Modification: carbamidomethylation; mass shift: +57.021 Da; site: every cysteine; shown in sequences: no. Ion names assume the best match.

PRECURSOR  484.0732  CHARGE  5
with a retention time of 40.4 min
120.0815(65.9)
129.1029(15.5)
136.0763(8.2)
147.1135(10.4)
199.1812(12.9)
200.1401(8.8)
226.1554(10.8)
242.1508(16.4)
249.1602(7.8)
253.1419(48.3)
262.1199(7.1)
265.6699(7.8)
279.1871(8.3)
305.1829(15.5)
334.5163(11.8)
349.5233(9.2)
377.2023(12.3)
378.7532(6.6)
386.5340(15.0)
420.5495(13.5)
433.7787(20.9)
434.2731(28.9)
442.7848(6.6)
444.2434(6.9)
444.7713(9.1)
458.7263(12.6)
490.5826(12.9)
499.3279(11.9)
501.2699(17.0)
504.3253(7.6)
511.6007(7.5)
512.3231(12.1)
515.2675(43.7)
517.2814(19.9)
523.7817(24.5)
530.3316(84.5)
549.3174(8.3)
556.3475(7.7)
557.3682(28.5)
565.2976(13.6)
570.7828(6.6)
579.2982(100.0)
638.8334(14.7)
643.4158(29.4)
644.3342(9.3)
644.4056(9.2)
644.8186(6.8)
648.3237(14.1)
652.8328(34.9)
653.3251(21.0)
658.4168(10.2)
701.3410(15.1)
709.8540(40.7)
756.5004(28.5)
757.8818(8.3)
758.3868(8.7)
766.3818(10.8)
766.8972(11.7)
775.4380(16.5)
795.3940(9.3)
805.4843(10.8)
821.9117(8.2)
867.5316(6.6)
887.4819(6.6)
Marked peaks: 147.1135 is y1 | 305.1829 is y3 | 530.3316 is y5 | 265.6699 is y5++ | 643.4158 is y6 | 756.5004 is y7 | 378.7532 is y7++ | 442.7848 is y8++ | 499.3279 is y9++ | 556.3475 is y10++ | 458.7263 is b7++ | 579.2982 is b9++ | 386.5340 is b9+++ | 652.8328 is b10++ | 709.8540 is b11++ | 129.1029 is y1-H2O | 200.1401 is y2-H2O | 512.3231 is y5-H2O | 867.5316 is y8-NH3 | 433.7787 is y8-H2O++ | 434.2731 is y8-NH3++ | 570.7828 is b9-NH3++ | 701.3410 is b11-NH3++ | 757.8818 is b12-NH3++ | 821.9117 is b13-NH3++ | 226.1554 is internal-PK | 242.1508 is internal-LQ | 262.1199 is internal-FN | 120.0815 is immonium F | 758.3868 is b12-NH3++ isotope
Best hit: DKDRRNMLQFNLQILPKSAK isolated at M+1 [90%]
Mods: none
Formula: C105H179N33O30S
Monoisotopic mass: 2414.3216 Da
Intensity explained: 57%
Cleavages seen: 10 of 19
Species: Homo sapiens
Neutral mass: 2415.330 Da (M+1 peak)
Residues the ladder does not order: D1-M7, L8-Q9, P16-K17, S18-A19

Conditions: Sample source (organism): Homo sapiens. Protease used: trypsin. Fragmentation mode: HCD.